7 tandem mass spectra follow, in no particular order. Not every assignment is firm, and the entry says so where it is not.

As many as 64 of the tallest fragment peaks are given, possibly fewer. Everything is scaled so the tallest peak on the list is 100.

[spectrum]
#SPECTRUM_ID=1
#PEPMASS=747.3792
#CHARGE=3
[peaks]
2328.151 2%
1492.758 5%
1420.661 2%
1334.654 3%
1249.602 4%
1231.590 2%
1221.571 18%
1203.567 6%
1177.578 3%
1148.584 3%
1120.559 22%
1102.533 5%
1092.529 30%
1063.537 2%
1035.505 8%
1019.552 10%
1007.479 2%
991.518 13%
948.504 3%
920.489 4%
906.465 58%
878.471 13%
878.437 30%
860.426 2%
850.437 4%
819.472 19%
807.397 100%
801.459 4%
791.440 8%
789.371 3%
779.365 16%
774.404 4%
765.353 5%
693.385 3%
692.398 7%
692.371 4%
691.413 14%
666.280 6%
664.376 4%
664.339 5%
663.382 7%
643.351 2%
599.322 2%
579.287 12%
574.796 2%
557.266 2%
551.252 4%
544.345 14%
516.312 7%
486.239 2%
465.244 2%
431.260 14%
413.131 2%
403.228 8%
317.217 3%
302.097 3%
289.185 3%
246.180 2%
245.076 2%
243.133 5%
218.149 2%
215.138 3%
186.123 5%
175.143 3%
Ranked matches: unidentified

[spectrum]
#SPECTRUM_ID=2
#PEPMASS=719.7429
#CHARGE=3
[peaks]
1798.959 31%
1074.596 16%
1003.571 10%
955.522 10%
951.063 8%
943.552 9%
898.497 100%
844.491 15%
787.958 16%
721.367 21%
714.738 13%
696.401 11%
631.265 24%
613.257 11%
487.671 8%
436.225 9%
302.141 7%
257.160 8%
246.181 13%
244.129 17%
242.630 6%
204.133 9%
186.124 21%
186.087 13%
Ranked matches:
  AGQNVLH(cam)ILAGKPNQAEIVK, probability 0.35
Fragment matches: 186.087 [GQ internal], 186.124 [GK internal], 246.181 [y2], 257.160 [AGK internal], 787.958 [y14^2], 844.491 [y15^2], 898.497 [y8], 951.063 [y17^2], 1003.571 [b9], 1074.596 [b10], 1798.959 [b17]

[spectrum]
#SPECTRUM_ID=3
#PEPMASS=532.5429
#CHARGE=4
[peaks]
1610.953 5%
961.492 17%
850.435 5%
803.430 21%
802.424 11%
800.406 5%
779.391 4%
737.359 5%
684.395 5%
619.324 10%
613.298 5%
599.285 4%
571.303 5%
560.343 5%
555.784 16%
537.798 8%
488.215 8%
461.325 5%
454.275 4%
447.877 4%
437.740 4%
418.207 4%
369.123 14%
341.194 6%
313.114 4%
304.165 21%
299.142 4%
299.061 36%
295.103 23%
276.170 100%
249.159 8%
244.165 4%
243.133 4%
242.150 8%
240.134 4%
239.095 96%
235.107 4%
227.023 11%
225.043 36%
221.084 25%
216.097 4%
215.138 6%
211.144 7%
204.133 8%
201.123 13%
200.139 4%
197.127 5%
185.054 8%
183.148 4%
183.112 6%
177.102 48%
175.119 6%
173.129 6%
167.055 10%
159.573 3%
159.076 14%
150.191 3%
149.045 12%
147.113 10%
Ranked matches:
  IQKPIFYYLSAGE(cam)GDIKK, probability 0.25
  IQKPIFYYLSAGEGD(cam)IKK, probability 0.10
Same sequence; the site is what is uncertain.
Fragment matches under the best match: 147.113 [y1], 242.150 [b2], 437.740 [y8^2], 537.798 [y10^2], 560.343 [y5], 619.324 [y11^2], 803.430 [y7], 961.492 [y9]

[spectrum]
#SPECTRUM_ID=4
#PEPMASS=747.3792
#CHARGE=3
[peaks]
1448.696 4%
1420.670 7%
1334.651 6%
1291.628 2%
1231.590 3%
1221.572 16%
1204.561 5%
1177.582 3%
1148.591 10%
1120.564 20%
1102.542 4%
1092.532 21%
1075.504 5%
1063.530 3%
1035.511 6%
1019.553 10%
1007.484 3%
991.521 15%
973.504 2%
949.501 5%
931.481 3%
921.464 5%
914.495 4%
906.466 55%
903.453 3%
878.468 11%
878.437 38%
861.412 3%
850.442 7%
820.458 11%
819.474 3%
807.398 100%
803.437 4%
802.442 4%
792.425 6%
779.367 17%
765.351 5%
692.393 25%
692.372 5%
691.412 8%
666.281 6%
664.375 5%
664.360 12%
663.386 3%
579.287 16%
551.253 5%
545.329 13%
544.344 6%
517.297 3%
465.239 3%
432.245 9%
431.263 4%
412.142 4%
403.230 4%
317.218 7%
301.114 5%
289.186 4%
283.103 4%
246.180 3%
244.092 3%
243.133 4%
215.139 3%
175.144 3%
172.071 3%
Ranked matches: no reliable match

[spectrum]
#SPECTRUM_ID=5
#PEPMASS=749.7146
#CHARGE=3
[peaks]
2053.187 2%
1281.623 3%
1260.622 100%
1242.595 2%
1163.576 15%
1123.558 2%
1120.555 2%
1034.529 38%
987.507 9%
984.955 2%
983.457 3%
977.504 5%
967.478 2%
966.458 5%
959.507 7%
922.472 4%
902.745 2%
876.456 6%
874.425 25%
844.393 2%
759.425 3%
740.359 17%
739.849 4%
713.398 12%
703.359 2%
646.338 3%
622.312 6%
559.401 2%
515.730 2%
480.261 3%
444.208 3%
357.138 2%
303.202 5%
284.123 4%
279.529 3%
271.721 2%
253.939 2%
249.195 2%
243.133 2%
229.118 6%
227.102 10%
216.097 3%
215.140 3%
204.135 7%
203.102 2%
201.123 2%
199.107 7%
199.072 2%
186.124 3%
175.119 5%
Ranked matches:
  TTVKE(cam)SNGLPEGTYYYIVR, probability 0.50
  TTVK(cam)ESNGLPEGTYYYIVR, probability 0.15
Same sequence; the site is what is uncertain.
Fragment matches under the best match: 175.119 [y1], 199.107 [PE-28 internal], 201.123 [TV internal], 203.102 [b2], 227.102 [PE internal], 284.123 [PEG internal], 703.359 [b6], 713.398 [y5], 874.425 [b8], 876.456 [y6], 959.507 [y7-18], 977.504 [y7], 987.507 [b9], 1034.529 [y8], 1163.576 [y9], 1260.622 [y10]

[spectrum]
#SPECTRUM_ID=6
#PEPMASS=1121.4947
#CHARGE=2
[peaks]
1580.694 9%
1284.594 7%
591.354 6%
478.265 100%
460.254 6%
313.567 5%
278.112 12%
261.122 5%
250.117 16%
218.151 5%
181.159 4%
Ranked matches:
  NYSTDETFNADYETIPYAK, probability 0.90
Fragment matches: 218.151 [y2], 250.117 [a2], 261.122 [PY internal], 278.112 [b2], 460.254 [y4-18], 478.265 [y4], 591.354 [y5], 1284.594 [y11]

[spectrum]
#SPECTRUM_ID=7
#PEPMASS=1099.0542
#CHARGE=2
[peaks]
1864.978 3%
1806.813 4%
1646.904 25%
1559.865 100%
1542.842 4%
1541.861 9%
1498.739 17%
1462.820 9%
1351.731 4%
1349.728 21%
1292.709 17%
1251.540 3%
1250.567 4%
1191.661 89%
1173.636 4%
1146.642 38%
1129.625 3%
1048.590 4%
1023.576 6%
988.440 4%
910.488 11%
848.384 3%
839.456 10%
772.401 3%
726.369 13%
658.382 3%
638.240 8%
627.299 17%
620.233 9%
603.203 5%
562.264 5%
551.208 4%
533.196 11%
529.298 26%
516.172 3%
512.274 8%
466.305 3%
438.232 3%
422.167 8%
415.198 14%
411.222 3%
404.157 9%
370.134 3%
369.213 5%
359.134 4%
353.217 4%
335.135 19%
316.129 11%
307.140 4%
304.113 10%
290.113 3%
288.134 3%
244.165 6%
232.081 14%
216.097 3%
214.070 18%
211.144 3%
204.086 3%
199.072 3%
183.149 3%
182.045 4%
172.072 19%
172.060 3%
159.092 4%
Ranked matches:
  (cam)-GGYSESPLGTPALALVDTYTK, probability 0.70
Fragment matches: 172.072 [b2], 183.149 [PL-28 internal], 211.144 [PL internal], 304.113 [SES internal], 307.140 [a3], 335.135 [b3], 353.217 [PALA internal], 369.213 [PLGT internal], 404.157 [b4-18], 411.222 [y3], 422.167 [b4], 466.305 [PALAL internal], 512.274 [y4], 533.196 [b5-18], 551.208 [b5], 620.233 [b6-18], 627.299 [y5], 638.240 [b6], 726.369 [y6], 839.456 [y7], 848.384 [b8], 910.488 [y8], 988.440 [b10-18], 1023.576 [y9], 1173.636 [y11-18], 1191.661 [y11], 1292.709 [y12], 1349.728 [y13], 1462.820 [y14], 1541.861 [y15-18], 1542.842 [y15-17], 1559.865 [y15], 1646.904 [y16]

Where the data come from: The sample is from Flavobacterium johnsoniae. enzyme=trypsin. Instrument for these spectra: Q Exactive Plus. These are deconvoluted peaks, so an ion of higher charge, the precursor included, can appear at its 1+ m/z.